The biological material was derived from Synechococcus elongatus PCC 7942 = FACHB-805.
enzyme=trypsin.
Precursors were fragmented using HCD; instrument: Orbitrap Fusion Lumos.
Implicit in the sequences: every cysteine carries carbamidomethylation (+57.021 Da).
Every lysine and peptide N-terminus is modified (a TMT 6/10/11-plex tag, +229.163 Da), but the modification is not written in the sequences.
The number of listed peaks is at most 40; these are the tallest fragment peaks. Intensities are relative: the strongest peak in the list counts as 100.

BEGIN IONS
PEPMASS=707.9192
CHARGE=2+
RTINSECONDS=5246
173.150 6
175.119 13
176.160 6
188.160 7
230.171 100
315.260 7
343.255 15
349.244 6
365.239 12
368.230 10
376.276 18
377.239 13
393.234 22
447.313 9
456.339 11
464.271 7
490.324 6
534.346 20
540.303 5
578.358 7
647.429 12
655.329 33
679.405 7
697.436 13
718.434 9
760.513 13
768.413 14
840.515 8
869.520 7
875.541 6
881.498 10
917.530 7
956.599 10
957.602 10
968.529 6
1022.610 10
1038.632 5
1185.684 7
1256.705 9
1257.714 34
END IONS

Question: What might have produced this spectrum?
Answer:
- YFDLLSAK, 99%

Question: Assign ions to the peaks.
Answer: y1 (376.276), y2 (447.313), y3 (534.346), y4 (647.429), y5 (760.513), y6 (875.541), y7 (1022.610), b1 (393.234), b2 (540.303), b3 (655.329), b4 (768.413), b5 (881.498), b6 (968.529), a1 (365.239), cleaved tag (230.171)
Another precursor seems to contribute: FLIDAQLPIR, 2+, precursor 707.93. Ions: y1 (175.119), b2 (490.324), y6 (697.436), b4 (718.434), b6 (917.530), y9 (1038.632)